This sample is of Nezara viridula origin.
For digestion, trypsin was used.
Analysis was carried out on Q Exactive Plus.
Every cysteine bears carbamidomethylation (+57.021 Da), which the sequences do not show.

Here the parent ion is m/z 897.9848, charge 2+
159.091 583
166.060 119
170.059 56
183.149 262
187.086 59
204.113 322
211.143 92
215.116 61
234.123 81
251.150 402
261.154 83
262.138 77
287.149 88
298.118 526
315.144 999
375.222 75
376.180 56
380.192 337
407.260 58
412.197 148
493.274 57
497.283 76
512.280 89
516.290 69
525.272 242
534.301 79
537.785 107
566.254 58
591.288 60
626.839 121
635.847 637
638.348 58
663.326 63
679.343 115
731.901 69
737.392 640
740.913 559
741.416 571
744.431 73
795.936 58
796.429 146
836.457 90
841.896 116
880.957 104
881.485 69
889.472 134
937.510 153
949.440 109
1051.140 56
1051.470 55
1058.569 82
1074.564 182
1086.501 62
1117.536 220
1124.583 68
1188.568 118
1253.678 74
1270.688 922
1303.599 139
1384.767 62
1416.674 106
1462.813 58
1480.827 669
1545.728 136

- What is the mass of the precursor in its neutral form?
  1793.955 Da; that is (m/z − 1.00728) times 2.

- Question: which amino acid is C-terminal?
  Lysine (K).

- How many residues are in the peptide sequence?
  Length: 15 residues.

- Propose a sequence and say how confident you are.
  WQPIPVHTVPQHLDK (confident)

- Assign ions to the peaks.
  m/z 159.091: Imm-W
m/z 183.149: internal-PI-CO
m/z 211.143: internal-PI
m/z 251.150: internal-HL
m/z 262.138: y2
m/z 287.149: a2
m/z 298.118: b2-NH3
m/z 315.144: b2
m/z 375.222: y3
m/z 412.197: b3
m/z 512.280: y4
m/z 534.301: internal-PVHTV
m/z 537.785: y9^2+
m/z 591.288: internal-PQHLD
m/z 626.839: y11-H2O^2+
m/z 635.847: y11^2+
m/z 731.901: y13-H2O^2+
m/z 737.392: y6
m/z 740.913: y13^2+
m/z 741.416: y13^2+ isotope
m/z 795.936: y14-H2O^2+
m/z 796.429: y14-NH3^2+
m/z 836.457: y7
m/z 889.472: parent-NH3^2+
m/z 937.510: y8
m/z 1058.569: b9
m/z 1074.564: y9
m/z 1270.688: y11
m/z 1462.813: y13-H2O
m/z 1480.827: y13

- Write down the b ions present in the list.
  b2, b3 and b9.

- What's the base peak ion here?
  The m/z 315.144 peak is b2, meaning the first 2 residues (WQ), charge 1+.

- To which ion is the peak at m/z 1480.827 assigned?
  For m/z 1480.827, the assignment is y13: the last 13 residues (PIPVHTVPQHLDK), charge 1+.

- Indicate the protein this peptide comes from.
  acid phosphatase (NEZAVI_LOCUS8492, A0A9P0MQG2), residues 139 to 153.